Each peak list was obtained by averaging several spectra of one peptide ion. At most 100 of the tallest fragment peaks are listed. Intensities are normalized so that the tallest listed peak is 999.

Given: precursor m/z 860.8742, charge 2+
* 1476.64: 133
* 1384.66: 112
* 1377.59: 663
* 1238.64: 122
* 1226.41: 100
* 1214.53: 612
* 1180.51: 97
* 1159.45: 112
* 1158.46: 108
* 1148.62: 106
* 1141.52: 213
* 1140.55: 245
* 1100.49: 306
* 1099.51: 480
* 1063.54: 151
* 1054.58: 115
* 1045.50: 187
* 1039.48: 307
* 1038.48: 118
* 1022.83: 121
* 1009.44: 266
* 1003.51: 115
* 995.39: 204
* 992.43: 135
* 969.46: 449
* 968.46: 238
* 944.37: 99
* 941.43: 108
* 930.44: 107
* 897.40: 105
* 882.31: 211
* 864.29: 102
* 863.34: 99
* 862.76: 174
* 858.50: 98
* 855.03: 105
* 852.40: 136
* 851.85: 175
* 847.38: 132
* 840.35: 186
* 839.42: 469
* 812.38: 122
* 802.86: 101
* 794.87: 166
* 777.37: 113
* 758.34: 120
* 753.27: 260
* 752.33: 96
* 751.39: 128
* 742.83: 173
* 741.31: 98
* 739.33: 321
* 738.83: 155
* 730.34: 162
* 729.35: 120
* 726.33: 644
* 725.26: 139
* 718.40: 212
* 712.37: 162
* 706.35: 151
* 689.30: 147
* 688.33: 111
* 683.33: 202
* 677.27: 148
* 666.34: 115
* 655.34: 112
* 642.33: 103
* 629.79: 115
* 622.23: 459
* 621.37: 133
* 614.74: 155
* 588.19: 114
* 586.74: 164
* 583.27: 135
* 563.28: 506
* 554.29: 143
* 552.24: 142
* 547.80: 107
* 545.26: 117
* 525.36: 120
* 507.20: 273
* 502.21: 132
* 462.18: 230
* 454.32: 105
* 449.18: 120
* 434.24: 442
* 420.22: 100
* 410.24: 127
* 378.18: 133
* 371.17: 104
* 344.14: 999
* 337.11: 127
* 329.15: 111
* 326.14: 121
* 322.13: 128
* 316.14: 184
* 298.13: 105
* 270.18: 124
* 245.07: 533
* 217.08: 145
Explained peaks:
* 434.24 = y3+ +WTK
* 563.28 = y4+ +E
* 726.33 = y5+ +Y
* 839.42 = y6+ +L
* 420.22 = y6++
* 968.46 = y7+ +E
* 1099.51 = y8+ +M
* 1214.53 = y9+ +D
* 1377.59 = y10+ +Y
* 689.30 = y10++
* 1476.64 = y11+ +V
* 738.83 = y11++
* 245.07 = b2+ +DE
* 344.14 = b3+ +V
* 507.20 = b4+ +Y
* 622.23 = b5+ +D
* 753.27 = b6+ +M
* 882.31 = b7+ +E
* 995.39 = b8+ +L
* 1158.46 = b9+ +Y
* 545.26 = y4-H2O+
* 326.14 = b3-H2O+
* 864.29 = b7-H2O+
* 217.08 = a2+
* 316.14 = a3+
* 725.26 = a6+
* 851.85 = precursor-H2O++
* 1159.45 = b9+ M+1
Sequence: DEVYDMELYEWTK (confidence 99%)
Modified residues: none; Matched intensity: 45%; Bonds covered: 9 of 12; Stretches of unproven order: D1-E2, W11-K13

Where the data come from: Organism(s): Zea mays. Fragmentation | CID.